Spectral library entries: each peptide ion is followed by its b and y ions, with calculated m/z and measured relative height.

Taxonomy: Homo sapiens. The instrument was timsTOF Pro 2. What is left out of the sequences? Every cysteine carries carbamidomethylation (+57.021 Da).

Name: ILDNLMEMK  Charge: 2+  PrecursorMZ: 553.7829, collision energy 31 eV
	880.390; 10000 [y7]
	538.236; 6309 [y4]
	993.474; 4321 [y8]
	456.245; 3374 [b4]
	342.202; 2646 [b3]
	960.453; 2161 [b8]
	651.320; 1942 [y5]
	407.196; 1893 [y3]
	765.363; 1748 [y6]
	278.153; 219 [y2]

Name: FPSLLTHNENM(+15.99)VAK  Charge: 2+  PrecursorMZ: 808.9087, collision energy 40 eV
	464.254; 10000 [y4]
	445.245; 9883 [b4]
	659.376; 6567 [b6]
	332.160; 5874 [b3]
	821.382; 5874 [y7]
	1059.489; 5815 [y9]
	958.441; 5176 [y8]
	910.478; 4592 [b8]
	1470.705; 4243 [b13]
	1039.521; 3896 [b9]
	1153.564; 3489 [b10]
	558.329; 1047 [b5]

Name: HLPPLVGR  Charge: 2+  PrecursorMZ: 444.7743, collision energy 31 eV
	638.398; 10000 [y6]
	251.150; 9375 [b2]
	751.482; 7314 [y7]
	348.203; 7124 [b3]
	541.346; 6001 [y5]
	444.293; 4812 [y4]

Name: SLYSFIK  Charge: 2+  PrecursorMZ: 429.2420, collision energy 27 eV
	657.361; 10000 [y5]
	407.265; 7461 [y3]
	494.297; 6812 [y4]
	260.197; 6001 [y2]
	770.445; 5947 [y6]

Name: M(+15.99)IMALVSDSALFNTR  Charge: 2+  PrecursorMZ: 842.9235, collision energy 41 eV
	463.204; 10000 [b4]
	576.288; 9395 [b5]
	650.362; 7817 [y5]
	1293.680; 7817 [y12]
	675.357; 7334 [b6]
	537.278; 6909 [y4]
	1010.490; 6851 [y9]
	392.167; 6304 [b3]
	808.431; 5938 [y7]
	1109.559; 5454 [y10]
	721.399; 5396 [y6]
	1035.485; 5210 [b10]
	1222.643; 4910 [y11]
	1424.720; 4424 [y13]

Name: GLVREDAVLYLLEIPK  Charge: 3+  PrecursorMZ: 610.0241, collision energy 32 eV
	1471.816; 10000 [b13]
	712.460; 6963 [y6]
	599.376; 6445 [y5]
	840.457; 6445 [b8]
	875.524; 6445 [y7]
	953.541; 2742 [b9]

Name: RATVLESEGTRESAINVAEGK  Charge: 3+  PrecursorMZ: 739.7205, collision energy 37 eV
	800.918; 10000 [b15 2+]
	666.349; 9214 [y13 2+]
	744.376; 8970 [b14 2+]
	665.341; 8911 [b12 2+]
	857.940; 8911 [b16 2+]
	943.484; 8545 [b9]
	730.409; 8184 [y7]
	907.474; 8062 [b17 2+]
	617.325; 6665 [y6]
	942.992; 6362 [b18 2+]
	1036.024; 6240 [b20 2+]
	1007.514; 6123 [b19 2+]
	886.463; 3213 [b8]

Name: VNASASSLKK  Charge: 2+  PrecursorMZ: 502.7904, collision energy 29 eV
	791.462; 10000 [y8]
	720.425; 7866 [y7]
	633.393; 7622 [y6]
	905.505; 7256 [y9]
	562.356; 6675 [y5]
	285.156; 3665 [b3]
	214.119; 3521 [b2]
	475.324; 2500 [y4]
	372.188; 2355 [b4]
	858.468; 2112 [b9]
	275.208; 2063 [y2]
	388.292; 1675 [y3]
	730.373; 1530 [b8]

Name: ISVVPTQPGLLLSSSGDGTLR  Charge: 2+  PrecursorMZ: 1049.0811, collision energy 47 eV
	300.192; 10000 [b3]
	705.353; 8257 [y7]
	792.385; 7808 [y8]
	725.419; 6841 [b7]
	992.578; 6772 [b10]
	1275.690; 6519 [y13]
	822.472; 5869 [b8]
	1105.585; 5615 [y11]
	399.260; 5420 [b4]
	879.417; 5288 [y9]
	1698.902; 5225 [y17]
	992.501; 4968 [y10]
	1305.778; 4839 [b13]
	1372.743; 4451 [y14]
	879.493; 4065 [b9]
	1105.662; 3677 [b11]
	446.272; 1355 [y4]

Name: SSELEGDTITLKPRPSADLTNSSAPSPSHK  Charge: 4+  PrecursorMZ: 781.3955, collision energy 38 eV
	810.410; 10000 [y8]
	723.378; 9614 [y7]
	1157.082; 8525 [b22 2+]
	417.198; 8218 [b4]
	652.341; 7363 [y6]

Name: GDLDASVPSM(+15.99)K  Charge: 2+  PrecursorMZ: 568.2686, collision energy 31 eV
	735.371; 10000 [y7]
	478.233; 8086 [y4]
	559.236; 7778 [b6]
	401.167; 7407 [b4]
	286.140; 7222 [b3]
	664.333; 5986 [y6]
	850.398; 5371 [y8]
	381.180; 5186 [y3]
	577.301; 3889 [y5]